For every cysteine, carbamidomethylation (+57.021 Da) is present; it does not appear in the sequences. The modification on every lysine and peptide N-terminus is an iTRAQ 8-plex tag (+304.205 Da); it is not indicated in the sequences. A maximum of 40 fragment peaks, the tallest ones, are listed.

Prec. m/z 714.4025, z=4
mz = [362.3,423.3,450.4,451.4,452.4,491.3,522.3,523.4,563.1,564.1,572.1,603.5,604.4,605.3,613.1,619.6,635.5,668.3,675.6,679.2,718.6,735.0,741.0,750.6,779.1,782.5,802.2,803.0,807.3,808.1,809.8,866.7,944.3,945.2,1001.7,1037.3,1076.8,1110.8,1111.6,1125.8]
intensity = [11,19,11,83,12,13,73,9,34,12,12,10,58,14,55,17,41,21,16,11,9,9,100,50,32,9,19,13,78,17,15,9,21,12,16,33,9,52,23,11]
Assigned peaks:
ion	m/z
b1	362.3
y1	451.4
y1 isotope	452.4
b2	491.3
y2	522.3
y2 isotope	523.4
y7^2	563.1
b3	604.4
b3 isotope	605.3
y8^2	619.6
y3	635.5
y10^2	750.6
y4	782.5
y11^2	807.3
b12^2	809.8
b14^2	944.3
b15^2	1001.7
b16^2	1037.3
y16^2	1076.8
b17^2	1110.8
Match: GELVPLETVLDM[+15.9949]LRDAM[+15.9949]LAK
Estimated probability: 99%
Alternative assignments: none in contention
Error: +0.1 ppm; Explained intensity: 61%; Bond coverage: 14 of 19; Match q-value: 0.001; Precursor neutral mass: 2853.581 Da

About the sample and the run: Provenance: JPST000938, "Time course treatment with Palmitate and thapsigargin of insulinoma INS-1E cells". Organism(s): Rattus rattus. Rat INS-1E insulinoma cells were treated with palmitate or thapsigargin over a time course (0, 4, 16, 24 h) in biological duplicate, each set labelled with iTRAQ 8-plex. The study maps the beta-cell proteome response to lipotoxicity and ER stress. Sample details: material: INS-1E insulinoma cells; strain: INS-1E. Proteolysis was carried out with trypsin. Mass spectrometer LTQ Orbitrap Velos, fragmentation CID. Fragment m/z values are accurate only to about 0.5.